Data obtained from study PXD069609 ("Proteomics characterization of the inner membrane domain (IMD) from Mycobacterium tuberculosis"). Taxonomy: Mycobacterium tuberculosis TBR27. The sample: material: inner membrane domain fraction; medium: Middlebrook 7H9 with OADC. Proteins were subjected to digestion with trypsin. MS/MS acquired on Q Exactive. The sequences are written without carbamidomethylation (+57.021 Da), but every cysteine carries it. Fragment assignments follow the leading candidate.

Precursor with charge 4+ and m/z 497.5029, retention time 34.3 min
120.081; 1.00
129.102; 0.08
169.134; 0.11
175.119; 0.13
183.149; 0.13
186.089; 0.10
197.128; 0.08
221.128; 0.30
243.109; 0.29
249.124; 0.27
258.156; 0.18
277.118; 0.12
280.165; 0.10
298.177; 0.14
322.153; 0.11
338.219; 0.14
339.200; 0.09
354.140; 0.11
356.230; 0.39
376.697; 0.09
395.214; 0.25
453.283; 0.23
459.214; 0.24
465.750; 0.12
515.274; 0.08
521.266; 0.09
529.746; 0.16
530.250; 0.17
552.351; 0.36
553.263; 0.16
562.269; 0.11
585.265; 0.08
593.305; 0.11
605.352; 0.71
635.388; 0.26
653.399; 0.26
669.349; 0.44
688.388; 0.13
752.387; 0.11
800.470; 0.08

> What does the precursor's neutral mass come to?
Mass (neutral) 1985.982 Da, computed as (m/z − 1.00728) × 4.

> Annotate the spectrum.
175.12 (y1), 322.15 (y2), 459.21 (y3), 669.35 (y5), 529.75 (y9++), 356.23 (b3), 453.28 (b4), 552.35 (b5), 653.40 (b6), 800.47 (b7), 258.16 (y2-CH4SO), 395.21 (y3-CH4SO), 605.35 (y5-CH4SO), 752.39 (y6-CH4SO), 585.27 (y10-H2O++), 120.08 (b2-H2O++), 338.22 (b3-H2O), 339.20 (b3-NH3), 635.39 (b6-H2O), 169.13 (internal VP-CO), 186.09 (internal GQ), 197.13 (internal VP), 221.13 (internal TF-CO), 243.11 (internal GGQ), 249.12 (internal TF), 277.12 (internal FE), 280.17 (internal PVT-H2O), 298.18 (internal PVT), 530.25 (y9++ iso1)

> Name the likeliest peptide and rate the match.
KQVPVTFEGGQM(ox)PIHM(ox)R
Conf.: 99%

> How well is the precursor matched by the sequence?
The deviation from the calculated m/z of 497.5027 is +0.5 ppm.